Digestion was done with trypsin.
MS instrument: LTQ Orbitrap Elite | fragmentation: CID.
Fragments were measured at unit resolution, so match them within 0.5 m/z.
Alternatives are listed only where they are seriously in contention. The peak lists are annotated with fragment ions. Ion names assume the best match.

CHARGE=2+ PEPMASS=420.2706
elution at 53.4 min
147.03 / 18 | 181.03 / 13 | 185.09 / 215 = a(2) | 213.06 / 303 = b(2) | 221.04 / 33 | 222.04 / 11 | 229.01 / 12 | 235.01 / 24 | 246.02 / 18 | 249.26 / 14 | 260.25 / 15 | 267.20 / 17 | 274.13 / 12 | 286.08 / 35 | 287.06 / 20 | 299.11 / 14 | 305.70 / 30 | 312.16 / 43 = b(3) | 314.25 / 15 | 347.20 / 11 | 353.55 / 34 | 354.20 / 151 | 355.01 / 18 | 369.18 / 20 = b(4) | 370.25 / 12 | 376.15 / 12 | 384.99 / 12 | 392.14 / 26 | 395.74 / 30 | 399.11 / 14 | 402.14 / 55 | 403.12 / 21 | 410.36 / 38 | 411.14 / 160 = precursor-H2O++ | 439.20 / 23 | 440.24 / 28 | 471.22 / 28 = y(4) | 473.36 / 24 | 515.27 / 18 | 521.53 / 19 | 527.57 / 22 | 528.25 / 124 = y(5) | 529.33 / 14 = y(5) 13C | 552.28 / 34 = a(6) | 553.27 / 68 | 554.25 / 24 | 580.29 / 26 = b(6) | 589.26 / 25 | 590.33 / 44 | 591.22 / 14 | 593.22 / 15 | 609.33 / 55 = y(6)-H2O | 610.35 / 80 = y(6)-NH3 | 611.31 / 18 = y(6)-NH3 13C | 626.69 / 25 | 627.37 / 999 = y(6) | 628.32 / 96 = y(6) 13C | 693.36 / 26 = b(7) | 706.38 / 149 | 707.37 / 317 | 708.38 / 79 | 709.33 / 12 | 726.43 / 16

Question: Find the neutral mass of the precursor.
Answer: That works out to 838.527 Da: (m/z − 1.00728) × 2.

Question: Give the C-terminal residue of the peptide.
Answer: Lysine, written K.

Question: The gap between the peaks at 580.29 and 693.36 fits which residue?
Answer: The gap equals 113.07 and corresponds to leucine or isoleucine (L/I), which has a residue mass of 113.08.

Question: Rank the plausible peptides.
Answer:
1) IVVGPNLK (prob. 99%)

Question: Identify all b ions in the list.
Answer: b2, b3, b4, b6 and b7.